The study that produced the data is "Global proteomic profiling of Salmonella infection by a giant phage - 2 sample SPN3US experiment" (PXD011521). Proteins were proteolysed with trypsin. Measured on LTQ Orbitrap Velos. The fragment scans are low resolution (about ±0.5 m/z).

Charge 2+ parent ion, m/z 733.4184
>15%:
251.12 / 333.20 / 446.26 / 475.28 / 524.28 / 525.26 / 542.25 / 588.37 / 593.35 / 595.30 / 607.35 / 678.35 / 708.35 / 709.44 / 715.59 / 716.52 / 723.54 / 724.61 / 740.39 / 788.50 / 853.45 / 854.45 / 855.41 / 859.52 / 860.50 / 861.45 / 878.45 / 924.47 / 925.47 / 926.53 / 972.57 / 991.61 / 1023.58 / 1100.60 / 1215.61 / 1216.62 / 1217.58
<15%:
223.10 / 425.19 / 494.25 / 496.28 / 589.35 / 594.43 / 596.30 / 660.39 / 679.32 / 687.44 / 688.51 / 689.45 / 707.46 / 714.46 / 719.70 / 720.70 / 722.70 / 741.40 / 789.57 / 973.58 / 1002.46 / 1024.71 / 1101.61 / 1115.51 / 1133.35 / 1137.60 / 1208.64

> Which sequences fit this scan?
  HIDQIATVLSQLK (0.99)

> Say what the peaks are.
1215.61 -> y11, 1216.62 -> y11 isotope, 859.52 -> y8, 724.61 -> parent-H2O++, 607.35 -> b5, 788.50 -> y7, 588.37 -> y5, 991.61 -> b9, 972.57 -> y9, 1100.60 -> y10, 251.12 -> b2, 878.45 -> b8, 475.28 -> y4, 678.35 -> b6, 687.44 -> y6, 789.57 -> y7 isotope, 494.25 -> b4, 223.10 -> a2, 1101.61 -> y10 isotope, 660.39 -> b6-H2O

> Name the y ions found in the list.
y4, y5, y6, y7, y8, y9, y10 and y11.

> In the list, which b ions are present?
b2, b4, b5, b6, b8 and b9.